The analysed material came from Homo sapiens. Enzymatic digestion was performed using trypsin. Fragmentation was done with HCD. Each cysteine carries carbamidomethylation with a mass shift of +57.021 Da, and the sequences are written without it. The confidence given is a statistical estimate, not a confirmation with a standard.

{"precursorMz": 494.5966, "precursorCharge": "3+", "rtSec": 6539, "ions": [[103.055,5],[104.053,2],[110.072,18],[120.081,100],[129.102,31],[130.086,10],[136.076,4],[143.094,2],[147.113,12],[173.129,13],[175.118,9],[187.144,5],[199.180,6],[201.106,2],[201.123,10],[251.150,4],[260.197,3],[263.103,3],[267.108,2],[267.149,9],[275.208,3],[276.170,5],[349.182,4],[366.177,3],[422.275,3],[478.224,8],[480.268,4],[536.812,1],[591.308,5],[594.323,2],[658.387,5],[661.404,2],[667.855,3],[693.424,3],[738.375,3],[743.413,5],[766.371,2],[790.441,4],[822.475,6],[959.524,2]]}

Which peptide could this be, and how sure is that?
FFDLHETGIFKK
Certainty: very strong, 99%
Also possible: -

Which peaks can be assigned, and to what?
147.113  y1
275.208  y2
422.275  y3
693.424  y6
822.475  y7
959.524  y8
480.268  y8^2
536.812  y9^2
594.323  y10^2
667.855  y11^2
129.102  y1-H2O
130.086  y1-NH3
267.149  a2
251.150  int(LH)
263.103  int(FD)
267.108  int(HE)
276.170  int(FK)
366.177  int(DLH)
110.072  imm(H)
120.081  imm(F)